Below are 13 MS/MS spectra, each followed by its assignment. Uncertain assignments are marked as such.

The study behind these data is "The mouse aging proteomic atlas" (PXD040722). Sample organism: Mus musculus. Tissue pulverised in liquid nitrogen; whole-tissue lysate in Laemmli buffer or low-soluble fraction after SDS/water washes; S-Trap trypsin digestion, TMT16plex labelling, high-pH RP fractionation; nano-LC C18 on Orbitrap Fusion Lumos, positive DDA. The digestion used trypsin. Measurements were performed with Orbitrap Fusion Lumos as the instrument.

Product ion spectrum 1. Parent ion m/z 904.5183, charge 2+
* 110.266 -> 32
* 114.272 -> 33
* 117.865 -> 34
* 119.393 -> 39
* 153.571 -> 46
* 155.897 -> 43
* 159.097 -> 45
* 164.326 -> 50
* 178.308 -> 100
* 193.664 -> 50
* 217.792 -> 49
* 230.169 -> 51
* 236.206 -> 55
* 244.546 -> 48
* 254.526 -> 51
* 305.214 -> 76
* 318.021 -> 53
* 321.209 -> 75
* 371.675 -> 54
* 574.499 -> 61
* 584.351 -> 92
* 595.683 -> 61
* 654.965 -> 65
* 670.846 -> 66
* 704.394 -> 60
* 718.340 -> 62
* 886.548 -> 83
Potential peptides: unknown

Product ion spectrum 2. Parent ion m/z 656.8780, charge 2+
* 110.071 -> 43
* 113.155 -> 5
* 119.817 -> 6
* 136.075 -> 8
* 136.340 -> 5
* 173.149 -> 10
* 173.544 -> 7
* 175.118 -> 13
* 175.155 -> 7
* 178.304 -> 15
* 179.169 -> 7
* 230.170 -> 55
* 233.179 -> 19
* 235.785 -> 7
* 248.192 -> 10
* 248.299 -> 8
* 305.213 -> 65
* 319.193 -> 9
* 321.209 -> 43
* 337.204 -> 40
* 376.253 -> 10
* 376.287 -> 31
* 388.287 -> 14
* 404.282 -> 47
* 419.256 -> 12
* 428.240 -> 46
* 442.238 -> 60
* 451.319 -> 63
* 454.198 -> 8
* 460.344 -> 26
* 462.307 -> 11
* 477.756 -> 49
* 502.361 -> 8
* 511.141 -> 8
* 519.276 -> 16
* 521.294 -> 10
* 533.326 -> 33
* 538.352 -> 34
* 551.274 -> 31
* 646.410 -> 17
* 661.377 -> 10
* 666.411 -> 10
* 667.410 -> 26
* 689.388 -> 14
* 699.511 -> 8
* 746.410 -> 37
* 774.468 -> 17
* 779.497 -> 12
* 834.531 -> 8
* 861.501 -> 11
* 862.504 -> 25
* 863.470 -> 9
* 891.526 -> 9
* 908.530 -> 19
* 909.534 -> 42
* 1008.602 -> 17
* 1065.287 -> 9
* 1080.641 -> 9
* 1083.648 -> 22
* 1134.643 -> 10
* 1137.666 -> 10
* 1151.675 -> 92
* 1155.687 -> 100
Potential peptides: not identified

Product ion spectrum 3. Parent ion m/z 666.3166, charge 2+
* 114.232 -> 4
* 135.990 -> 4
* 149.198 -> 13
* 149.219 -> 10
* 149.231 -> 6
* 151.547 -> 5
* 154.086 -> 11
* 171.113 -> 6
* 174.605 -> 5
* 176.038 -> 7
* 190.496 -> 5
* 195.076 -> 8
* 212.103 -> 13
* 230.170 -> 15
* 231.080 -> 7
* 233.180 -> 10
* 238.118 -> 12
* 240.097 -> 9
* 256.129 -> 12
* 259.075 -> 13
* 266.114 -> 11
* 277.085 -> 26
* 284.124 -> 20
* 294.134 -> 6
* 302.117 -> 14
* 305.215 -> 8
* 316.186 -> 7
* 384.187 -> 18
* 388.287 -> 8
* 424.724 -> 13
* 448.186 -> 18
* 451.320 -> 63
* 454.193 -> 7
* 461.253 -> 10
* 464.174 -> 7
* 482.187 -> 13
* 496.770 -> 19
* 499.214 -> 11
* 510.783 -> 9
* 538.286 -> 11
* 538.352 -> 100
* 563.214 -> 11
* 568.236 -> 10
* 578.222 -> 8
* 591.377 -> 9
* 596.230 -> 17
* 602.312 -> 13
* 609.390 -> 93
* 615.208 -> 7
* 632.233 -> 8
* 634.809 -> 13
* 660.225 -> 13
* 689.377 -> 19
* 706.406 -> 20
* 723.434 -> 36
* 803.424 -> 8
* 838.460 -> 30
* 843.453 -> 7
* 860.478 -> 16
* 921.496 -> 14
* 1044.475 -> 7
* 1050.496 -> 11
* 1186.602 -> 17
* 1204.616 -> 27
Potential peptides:
  [+42.0106]-M[+15.9949]SSQNGAM[+15.9949]K[+304.2071] (confidence 25%)
Peak identities:
451.320	y1
277.085	b2
259.075	b2-H2O
305.215	tag ion

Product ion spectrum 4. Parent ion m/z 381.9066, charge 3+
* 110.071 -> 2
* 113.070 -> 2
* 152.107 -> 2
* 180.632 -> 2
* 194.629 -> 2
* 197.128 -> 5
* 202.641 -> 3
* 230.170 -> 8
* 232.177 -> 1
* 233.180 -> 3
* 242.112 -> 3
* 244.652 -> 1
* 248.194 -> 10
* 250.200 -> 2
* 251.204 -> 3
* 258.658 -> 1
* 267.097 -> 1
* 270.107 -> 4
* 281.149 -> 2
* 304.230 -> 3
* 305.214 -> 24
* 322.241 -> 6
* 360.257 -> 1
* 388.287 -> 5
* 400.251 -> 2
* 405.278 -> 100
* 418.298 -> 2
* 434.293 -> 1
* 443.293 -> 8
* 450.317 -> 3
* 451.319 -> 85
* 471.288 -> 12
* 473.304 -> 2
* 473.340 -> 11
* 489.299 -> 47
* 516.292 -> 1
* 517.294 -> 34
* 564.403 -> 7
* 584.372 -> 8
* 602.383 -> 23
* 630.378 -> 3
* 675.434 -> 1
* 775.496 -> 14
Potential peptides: unassigned

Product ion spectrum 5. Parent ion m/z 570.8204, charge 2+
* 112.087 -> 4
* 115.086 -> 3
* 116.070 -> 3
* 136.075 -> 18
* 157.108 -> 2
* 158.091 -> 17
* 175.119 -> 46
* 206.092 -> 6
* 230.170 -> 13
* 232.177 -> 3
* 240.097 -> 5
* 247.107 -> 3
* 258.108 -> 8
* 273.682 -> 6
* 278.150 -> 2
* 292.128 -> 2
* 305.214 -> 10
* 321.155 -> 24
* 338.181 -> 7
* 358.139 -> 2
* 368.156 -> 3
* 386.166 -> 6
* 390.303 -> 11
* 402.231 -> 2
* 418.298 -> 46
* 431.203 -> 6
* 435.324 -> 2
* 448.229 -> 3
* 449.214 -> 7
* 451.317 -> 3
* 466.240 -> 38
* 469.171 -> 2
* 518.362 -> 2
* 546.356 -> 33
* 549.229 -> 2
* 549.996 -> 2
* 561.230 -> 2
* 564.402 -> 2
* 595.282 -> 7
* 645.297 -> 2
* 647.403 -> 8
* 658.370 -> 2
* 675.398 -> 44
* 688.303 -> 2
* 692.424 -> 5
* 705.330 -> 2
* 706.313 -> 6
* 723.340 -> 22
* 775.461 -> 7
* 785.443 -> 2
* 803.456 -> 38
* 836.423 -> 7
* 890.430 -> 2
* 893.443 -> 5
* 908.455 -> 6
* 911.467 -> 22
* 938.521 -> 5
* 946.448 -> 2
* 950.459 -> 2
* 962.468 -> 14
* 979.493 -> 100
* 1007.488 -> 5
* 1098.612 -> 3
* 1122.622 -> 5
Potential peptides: unidentified

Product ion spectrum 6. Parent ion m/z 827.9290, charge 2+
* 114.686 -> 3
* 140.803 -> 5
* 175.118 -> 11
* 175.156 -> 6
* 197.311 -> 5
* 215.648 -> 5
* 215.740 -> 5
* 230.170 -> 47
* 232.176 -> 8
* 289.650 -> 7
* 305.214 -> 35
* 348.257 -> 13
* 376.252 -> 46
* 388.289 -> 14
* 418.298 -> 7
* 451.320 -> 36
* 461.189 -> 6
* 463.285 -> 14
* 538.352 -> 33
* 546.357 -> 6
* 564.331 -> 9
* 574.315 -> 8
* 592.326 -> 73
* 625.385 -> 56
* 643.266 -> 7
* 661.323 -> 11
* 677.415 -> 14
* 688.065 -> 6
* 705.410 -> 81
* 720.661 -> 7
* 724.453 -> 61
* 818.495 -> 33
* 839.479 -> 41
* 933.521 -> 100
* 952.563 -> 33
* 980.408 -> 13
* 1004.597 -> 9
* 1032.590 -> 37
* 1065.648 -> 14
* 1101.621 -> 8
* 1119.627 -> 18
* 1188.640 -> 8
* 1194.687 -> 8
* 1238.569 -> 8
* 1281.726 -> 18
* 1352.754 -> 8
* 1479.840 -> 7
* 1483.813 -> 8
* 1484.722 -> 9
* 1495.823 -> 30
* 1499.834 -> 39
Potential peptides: not identified

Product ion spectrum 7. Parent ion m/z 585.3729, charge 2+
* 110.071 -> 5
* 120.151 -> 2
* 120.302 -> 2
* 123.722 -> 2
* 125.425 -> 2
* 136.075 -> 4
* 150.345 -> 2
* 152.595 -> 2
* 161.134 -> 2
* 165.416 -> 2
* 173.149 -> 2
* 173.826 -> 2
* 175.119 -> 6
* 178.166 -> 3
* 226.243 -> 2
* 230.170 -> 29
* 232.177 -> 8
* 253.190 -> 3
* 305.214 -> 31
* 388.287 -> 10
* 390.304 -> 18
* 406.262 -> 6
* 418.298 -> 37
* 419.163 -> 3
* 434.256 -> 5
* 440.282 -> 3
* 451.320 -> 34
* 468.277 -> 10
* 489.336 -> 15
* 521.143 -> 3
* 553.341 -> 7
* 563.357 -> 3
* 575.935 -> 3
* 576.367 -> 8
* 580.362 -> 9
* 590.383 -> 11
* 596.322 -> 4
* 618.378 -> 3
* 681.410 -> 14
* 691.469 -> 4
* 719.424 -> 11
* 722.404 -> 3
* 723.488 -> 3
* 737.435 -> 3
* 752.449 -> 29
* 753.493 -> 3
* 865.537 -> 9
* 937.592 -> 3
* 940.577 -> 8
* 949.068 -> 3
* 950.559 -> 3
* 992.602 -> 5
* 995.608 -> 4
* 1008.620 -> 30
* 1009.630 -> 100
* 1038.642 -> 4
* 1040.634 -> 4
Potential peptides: none found

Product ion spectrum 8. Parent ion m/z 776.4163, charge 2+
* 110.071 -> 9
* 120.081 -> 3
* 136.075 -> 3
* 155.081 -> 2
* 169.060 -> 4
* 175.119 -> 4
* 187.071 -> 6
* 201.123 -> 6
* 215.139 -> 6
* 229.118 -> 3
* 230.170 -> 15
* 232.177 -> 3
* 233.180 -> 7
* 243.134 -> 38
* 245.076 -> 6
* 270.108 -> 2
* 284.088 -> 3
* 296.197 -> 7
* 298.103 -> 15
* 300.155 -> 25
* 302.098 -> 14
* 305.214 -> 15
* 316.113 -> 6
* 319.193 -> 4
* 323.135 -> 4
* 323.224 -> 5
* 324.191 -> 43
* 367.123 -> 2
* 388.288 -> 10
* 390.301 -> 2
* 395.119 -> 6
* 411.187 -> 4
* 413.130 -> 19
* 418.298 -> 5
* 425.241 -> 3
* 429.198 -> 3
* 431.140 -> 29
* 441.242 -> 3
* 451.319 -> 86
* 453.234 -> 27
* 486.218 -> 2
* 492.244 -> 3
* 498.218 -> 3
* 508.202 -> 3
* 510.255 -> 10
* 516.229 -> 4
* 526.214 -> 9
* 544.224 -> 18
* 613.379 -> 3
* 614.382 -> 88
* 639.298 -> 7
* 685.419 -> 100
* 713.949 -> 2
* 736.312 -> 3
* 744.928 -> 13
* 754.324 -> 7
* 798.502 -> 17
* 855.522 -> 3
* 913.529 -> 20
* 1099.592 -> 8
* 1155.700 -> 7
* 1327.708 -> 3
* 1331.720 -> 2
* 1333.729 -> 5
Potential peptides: unassigned

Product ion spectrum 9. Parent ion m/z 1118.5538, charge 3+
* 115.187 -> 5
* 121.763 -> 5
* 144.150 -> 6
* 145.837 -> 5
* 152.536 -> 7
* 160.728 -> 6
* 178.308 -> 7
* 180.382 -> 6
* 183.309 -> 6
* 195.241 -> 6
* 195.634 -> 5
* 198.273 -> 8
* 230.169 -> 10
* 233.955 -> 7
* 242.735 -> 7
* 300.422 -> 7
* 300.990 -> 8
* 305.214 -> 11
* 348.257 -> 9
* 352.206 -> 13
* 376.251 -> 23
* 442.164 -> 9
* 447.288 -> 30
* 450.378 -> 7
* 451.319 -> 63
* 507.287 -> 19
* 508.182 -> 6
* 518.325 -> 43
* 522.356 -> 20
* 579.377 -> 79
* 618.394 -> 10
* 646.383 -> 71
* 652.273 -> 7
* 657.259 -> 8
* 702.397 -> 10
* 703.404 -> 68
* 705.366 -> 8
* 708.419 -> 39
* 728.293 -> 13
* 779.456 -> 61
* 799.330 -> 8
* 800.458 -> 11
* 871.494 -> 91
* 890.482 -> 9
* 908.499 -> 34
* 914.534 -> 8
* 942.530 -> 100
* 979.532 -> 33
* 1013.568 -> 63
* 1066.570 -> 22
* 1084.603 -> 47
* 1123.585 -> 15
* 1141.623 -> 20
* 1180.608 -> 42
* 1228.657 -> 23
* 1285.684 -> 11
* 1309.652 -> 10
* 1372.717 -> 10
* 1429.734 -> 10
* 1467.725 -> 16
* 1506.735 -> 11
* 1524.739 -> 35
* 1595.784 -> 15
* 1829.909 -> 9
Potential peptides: no peptide assigned

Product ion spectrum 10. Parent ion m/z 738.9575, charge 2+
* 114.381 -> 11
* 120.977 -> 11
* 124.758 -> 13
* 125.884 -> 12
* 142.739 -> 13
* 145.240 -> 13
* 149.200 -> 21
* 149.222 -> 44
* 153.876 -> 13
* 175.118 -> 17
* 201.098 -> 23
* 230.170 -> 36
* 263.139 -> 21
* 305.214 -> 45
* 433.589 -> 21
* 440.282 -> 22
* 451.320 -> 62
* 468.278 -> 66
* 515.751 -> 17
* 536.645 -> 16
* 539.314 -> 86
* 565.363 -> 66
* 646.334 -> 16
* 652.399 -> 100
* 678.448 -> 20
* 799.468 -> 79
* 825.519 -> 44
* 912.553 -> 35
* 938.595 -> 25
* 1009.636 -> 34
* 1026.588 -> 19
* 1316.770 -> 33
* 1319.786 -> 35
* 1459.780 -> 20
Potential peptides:
  [+304.2071]-FTVFLNK[+304.2071] (confidence 55%)
Peak identities:
652.399	b3
799.468	b4
565.363	y2
451.320	y1
305.214	tag ion
825.519	y4
912.553	b5
678.448	y3
1026.588	b6

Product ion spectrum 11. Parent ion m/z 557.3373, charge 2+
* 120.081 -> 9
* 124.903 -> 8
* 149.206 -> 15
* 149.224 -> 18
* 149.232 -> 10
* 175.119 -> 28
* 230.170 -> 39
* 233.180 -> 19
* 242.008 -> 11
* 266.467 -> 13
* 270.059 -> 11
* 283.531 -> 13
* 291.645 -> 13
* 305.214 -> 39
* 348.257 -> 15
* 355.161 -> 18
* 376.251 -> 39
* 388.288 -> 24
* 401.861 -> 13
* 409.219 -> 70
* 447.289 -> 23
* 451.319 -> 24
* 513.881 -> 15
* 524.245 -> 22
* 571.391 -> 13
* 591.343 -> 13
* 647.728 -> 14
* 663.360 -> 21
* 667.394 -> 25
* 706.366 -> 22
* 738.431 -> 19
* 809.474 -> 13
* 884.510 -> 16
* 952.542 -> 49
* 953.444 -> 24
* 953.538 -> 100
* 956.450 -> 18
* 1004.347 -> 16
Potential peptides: unidentified

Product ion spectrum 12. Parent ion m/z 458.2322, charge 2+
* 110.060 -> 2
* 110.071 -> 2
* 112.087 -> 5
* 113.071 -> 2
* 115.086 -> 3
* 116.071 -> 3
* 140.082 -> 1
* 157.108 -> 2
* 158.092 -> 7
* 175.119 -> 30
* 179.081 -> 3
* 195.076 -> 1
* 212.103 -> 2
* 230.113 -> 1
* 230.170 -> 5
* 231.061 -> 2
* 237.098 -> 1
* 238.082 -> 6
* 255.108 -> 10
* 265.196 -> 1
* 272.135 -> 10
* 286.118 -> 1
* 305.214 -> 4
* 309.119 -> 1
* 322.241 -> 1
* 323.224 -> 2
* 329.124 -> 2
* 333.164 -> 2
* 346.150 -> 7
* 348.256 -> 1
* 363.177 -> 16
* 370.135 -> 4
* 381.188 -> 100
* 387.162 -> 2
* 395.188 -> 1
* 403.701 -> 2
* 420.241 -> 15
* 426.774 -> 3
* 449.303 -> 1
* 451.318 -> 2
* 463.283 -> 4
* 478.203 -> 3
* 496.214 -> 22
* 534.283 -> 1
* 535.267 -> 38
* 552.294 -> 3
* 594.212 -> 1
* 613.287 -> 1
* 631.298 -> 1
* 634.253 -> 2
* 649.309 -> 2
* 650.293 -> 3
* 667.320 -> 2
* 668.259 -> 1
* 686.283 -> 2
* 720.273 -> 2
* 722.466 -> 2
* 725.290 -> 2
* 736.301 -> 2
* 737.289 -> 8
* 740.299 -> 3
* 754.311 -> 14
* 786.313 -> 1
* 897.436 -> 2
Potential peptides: unknown

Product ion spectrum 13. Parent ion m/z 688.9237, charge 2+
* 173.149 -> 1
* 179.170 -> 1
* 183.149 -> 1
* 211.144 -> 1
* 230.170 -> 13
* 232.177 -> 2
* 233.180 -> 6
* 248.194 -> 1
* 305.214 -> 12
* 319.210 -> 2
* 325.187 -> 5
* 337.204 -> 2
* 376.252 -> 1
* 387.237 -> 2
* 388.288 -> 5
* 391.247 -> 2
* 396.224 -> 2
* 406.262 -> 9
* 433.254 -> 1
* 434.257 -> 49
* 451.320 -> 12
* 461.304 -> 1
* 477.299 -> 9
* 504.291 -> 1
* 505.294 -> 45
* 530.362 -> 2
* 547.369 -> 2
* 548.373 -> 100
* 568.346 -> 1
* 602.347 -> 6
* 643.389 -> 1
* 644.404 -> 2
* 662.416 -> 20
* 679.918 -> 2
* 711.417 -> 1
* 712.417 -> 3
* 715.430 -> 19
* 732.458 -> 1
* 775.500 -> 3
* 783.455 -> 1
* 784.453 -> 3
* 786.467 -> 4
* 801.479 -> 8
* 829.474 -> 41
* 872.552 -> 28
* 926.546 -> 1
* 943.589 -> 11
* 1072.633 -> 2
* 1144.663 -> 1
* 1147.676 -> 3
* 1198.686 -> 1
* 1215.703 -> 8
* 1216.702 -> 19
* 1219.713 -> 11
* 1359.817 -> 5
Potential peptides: none found